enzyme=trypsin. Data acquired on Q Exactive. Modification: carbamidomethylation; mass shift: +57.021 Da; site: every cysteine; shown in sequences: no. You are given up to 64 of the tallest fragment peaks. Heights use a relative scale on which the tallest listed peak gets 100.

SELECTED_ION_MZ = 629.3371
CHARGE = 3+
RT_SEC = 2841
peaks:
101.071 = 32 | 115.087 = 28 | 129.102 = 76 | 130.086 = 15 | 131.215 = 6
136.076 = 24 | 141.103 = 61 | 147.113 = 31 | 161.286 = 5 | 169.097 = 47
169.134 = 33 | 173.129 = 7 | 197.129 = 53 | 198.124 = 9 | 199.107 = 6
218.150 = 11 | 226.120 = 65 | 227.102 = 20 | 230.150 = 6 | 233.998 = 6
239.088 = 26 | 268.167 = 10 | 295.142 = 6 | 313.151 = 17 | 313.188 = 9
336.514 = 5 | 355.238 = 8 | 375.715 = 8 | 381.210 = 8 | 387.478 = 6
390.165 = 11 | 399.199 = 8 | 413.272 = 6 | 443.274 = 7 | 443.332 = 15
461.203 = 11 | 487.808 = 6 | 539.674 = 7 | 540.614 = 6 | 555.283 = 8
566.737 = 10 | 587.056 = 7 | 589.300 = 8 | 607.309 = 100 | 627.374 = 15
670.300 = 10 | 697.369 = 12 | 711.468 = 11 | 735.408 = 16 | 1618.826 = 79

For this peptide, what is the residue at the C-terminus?
Lysine, symbol K.

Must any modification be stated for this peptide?
Negative.

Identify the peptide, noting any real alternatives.
VPAPQSLEDLTKPEYAK - confident, 99%

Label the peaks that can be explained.
y(5) 607.309
y(14) 1618.826
y(1)-H2O 129.102
int. PQ 226.120
int. PA-CO 141.103
b(2) 197.129
int. PA 169.097
a(2) 169.134
Imm-Q 101.071
y(1) 147.113
Imm-Y 136.076
int. PE 227.102
int. PQS 313.151
y(6) 735.408
y(1)-NH3 130.086
y(12)^2+ 697.369
int. PEY 390.165
int. PEYA 461.203
y(2) 218.150
b(3) 268.167
int. PQ-CO 198.124
y(3) 381.210
y(5)-H2O 589.300
int. TK 230.150
int. PE-CO 199.107
int. PQS-H2O 295.142

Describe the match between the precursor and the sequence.
Error +3.3 ppm vs. calculated m/z 629.3350.